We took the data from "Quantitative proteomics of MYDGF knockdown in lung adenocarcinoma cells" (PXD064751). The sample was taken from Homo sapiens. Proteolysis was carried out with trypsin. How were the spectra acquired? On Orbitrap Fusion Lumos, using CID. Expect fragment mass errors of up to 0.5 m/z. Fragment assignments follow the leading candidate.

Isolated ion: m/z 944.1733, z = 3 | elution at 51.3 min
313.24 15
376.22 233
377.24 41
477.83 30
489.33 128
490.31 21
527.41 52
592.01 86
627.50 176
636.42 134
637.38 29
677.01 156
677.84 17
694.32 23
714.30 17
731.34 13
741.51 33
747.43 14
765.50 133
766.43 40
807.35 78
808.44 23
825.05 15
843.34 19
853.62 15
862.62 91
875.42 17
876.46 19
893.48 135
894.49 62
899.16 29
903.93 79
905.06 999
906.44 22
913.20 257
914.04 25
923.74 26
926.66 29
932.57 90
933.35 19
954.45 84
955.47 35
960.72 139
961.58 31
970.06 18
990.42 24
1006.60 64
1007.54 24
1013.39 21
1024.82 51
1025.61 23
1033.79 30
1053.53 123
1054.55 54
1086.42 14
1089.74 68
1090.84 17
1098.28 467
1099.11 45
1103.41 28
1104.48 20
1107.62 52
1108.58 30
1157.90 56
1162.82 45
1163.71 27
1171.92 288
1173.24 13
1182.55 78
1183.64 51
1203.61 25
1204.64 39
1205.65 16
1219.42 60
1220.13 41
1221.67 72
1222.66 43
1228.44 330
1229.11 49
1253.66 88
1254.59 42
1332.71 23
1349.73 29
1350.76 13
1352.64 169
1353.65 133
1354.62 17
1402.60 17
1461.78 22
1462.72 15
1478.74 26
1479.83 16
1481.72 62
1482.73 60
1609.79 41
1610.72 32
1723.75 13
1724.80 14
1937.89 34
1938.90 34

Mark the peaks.
| m/z | ion |
|---|---|
| 376.22 | y1 +K[+229.1629] |
| 489.33 | y2 +L |
| 636.42 | y3 +F |
| 765.50 | y4 +E |
| 893.48 | y5 +Q |
| 1006.60 | y6 +L |
| 1107.62 | y7 +T |
| 1221.67 | y8 +N |
| 1349.73 | y9 +Q |
| 1478.74 | y10 +E |
| 694.32 | b4 |
| 807.35 | b5 +L |
| 954.45 | b6 +F |
| 1053.53 | b7 +V |
| 1182.55 | b8 +E |
| 592.01 | b8++ |
| 1253.66 | b9 +A |
| 627.50 | b9++ |
| 1352.64 | b10 +V |
| 677.01 | b10++ |
| 1481.72 | b11 +E |
| 741.51 | b11++ |
| 1609.79 | b12 +Q |
| 1723.75 | b13 +N |
| 862.62 | b13++ |
| 913.20 | b14++ +T |
| 1937.89 | b15 +L |
| 1098.28 | b17++ +QE |
| 1171.92 | b18++ +F |
| 1228.44 | b19++ +L |
| 1203.61 | y8-H2O |
| 1204.64 | y8-NH3 |
| 1332.71 | y9-NH3 |
| 1461.78 | y10-NH3 |
| 903.93 | b14-H2O++ |
| 960.72 | b15-H2O++ |
| 377.24 | y1 M+1 |
| 490.31 | y2 M+1 |
| 637.38 | y3 M+1 |
| 766.43 | y4 M+1 |
| 808.44 | b5 M+1 |
| 894.49 | y5 M+1 |
| 955.47 | b6 M+1 |
| 1007.54 | y6 M+1 |
| 1054.55 | b7 M+1 |
| 1108.58 | y7 M+1 |
| 1183.64 | b8 M+1 |
| 1205.65 | y8-NH3 M+1 |
| 1222.66 | y8 M+1 |
| 1254.59 | b9 M+1 |
| 1350.76 | y9 M+1 |
| 1353.65 | b10 M+1 |
| 1462.72 | y10-NH3 M+1 |
| 1479.83 | y10 M+1 |
| 1482.73 | b11 M+1 |
| 1610.72 | b12 M+1 |
| 1724.80 | b13 M+1 |
| 1938.90 | b15 M+1 |

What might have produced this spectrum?
[+229.1629]-GDYELFVEAVEQNTLQEFLK[+229.1629]
Probability correct: 99%

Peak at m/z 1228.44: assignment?
m/z 1228.44 is labelled b19++, which refers to the first 19 residues (GDYELFVEAVEQNTLQEFL), charge 2+.

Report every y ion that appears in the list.
y1, y2, y3, y4, y5, y6, y7, y8, y9 and y10.

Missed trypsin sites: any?
Missed sites: 0.